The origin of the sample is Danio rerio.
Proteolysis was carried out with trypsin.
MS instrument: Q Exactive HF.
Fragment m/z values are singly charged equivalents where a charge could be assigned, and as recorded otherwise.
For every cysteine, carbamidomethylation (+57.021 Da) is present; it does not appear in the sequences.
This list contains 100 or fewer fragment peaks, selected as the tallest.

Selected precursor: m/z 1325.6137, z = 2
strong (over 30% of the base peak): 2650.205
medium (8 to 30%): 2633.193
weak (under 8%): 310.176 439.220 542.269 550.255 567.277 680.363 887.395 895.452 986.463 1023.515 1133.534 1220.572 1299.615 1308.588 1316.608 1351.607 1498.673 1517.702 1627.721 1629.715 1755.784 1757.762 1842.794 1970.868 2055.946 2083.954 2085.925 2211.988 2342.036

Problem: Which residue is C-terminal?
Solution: Lysine, symbol K.

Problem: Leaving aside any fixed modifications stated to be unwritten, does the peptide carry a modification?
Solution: No reportable modification.

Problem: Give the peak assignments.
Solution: {"310.176": "y2 +YK", "439.220": "y3 +E", "567.277": "y4 +Q", "680.363": "y5 +I", "895.452": "y7 +SQ", "1023.515": "y8 +Q", "1299.615": "y10 +FE", "1517.702": "y12 +SM", "542.269": "b6", "887.395": "b10", "986.463": "b11 +V", "1133.534": "b12 +F", "1220.572": "b13 +S", "1351.607": "b14 +M", "1498.673": "b15 +F", "1627.721": "b16 +E", "1755.784": "b17 +Q", "1842.794": "b18 +S", "1970.868": "b19 +Q", "2083.954": "b20 +I", "2211.988": "b21 +Q", "550.255": "y4-NH3", "2055.946": "a20", "1316.608": "precursor-H2O^2"}

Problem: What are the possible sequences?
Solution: RAAGGEGSSNVFSMFEQSQIQEYK
Estimated probability: 99%

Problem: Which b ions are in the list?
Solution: b6, b10, b11, b12, b13, b14, b15, b16, b17, b18, b19, b20 and b21.

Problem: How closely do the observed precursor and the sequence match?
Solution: Error in ppm: 0.0 (calculated m/z 1325.6137).